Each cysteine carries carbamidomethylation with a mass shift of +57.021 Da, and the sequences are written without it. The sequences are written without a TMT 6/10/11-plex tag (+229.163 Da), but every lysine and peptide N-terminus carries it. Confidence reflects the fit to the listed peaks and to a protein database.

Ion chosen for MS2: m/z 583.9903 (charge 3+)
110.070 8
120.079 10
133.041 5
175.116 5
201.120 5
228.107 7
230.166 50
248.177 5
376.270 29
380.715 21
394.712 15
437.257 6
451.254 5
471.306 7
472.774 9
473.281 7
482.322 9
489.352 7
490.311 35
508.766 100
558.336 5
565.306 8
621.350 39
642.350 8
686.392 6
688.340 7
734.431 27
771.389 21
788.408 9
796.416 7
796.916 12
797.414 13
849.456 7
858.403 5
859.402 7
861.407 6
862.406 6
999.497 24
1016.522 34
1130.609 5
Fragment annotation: imm. C(cam) = 133.04, tag ion = 230.17, y1 = 376.27, b4^2 = 394.71, b5^2 = 451.25, y2-17 = 473.28, b2-17 = 482.32, y2 = 490.31, b6^2 = 508.77, b7^2 = 565.31, y3 = 621.35, b3-17 = 642.35, y4 = 734.43, b4-17 = 771.39, y5 = 849.46, b6-17 = 999.50, b6 = 1016.52
Interpretation: LRCELDIMNK
Probability correct: 99%
Other contenders: nothing close
Calculated mass: 1748.9683 Da; Precursor mass error: -11.0 ppm; Intensity explained: 71%; Taxon: Mus musculus; Measured neutral mass: 1748.949 Da; Order taken from the database: L1-E4

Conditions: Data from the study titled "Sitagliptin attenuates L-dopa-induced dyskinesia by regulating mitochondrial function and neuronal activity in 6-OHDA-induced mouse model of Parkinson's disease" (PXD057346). The sample was prepared from Mus musculus. The sample: run type: fraction series; material: striatum; mixed conditions: vehicle + L-dopa and sitagliptin + L-dopa; fraction: fraction 09. The protease used was trypsin. Spectra were recorded on Orbitrap Exploris 240 using HCD fragmentation.